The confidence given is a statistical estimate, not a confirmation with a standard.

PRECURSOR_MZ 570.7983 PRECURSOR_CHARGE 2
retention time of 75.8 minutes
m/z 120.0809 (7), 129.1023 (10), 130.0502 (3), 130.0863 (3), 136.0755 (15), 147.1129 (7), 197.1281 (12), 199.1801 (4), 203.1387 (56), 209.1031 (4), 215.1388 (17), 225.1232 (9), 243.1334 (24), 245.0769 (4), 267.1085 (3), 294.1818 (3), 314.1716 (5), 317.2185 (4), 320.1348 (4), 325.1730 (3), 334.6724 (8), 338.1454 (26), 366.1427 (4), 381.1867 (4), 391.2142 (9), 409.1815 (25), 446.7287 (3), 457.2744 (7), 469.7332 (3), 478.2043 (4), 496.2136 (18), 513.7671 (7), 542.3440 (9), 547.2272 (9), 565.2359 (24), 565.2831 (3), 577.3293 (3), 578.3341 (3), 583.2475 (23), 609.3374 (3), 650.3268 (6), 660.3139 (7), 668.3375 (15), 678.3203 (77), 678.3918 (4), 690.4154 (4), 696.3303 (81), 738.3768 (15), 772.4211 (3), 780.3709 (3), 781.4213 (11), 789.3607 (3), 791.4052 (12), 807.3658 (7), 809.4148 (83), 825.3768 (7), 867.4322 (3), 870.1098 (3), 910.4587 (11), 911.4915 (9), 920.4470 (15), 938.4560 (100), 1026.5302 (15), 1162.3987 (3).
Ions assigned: 203.1387: y2; 338.1454: b3; 409.1815: b4; 496.2136: b5; 583.2475: b6; 696.3303: b7; 809.4148: b8; 938.4560: b9; 469.7332: b9^2; 314.1716: y3-18; 320.1348: b3-18; 478.2043: b5-18; 565.2359: b6-18; 678.3203: b7-18; 791.4052: b8-18; 920.4470: b9-18; 381.1867: a4; 668.3375: a7; 781.4213: a8; 910.4587: a9; 209.1031: int HA; 215.1388: int LE-28; 225.1232: int LE-18; 243.1334: int LE; 267.1085: int EH
Best match: AEHASSLLELA
Probability: 0.99
Elemental formula: C49H81N13O18; Calculated mass: 1139.5823 Da; Intensity explained: 74%; Cleavages seen: 7 of 10; Neutral mass: 1139.582 Da; Residues whose order the peaks leave open: A1-H3, L10-A11

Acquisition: The peptides result from digestion with trypsin. The measurements used Orbitrap Exploris 480 as the mass spectrometer and HCD for fragmentation.